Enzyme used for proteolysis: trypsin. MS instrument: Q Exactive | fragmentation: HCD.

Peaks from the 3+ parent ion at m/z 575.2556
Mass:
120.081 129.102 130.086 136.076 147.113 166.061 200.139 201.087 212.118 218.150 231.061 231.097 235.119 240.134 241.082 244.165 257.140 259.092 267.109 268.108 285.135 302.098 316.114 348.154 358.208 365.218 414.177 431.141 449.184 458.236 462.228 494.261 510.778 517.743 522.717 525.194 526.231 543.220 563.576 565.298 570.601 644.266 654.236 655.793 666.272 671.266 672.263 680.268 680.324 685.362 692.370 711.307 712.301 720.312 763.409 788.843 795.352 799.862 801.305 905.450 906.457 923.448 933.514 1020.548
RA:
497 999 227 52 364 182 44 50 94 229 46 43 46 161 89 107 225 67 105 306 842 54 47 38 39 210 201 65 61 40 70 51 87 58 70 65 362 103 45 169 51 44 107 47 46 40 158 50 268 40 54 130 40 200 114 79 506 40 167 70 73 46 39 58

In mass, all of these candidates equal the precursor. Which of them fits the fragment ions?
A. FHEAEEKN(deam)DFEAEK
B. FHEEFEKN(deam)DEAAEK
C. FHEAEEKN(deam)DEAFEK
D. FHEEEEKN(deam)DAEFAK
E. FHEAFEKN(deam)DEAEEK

Candidate D. Looking at matched b and y ions, we get 6 for A, 8 for B, 8 for C, 19 for D and 6 for E.

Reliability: 0.99
Ions assigned: 120.08 (imm F); 129.10 (y1-H2O); 130.09 (y1-NH3); 147.11 (y1); 200.14 (y2-H2O); 201.09 (internal-AE); 218.15 (y2); 231.06 (internal-N(deam)D); 231.10 (internal-EE-CO); 241.08 (internal-EE-H2O); 257.14 (a2); 259.09 (internal-EE); 267.11 (internal-HE); 285.14 (b2); 302.10 (internal-N(deam)DA); 316.11 (internal-DAE); 348.15 (internal-AEF); 365.22 (y3); 414.18 (b3); 431.14 (internal-N(deam)DAE); 462.23 (y8++); 494.26 (y4); 517.74 (y9-H2O++); 522.72 (b8++); 525.19 (internal-HEEE); 526.23 (y13+++); 543.22 (b4); 565.30 (y5); 644.27 (a5); 655.79 (y11++); 671.27 (b11-H2O++); 672.26 (b5); 680.27 (b11++); 680.32 (y6); 711.31 (y12-H2O++); 720.31 (y12++); 788.84 (y13++); 795.35 (y7); 801.31 (b6); 923.45 (y8)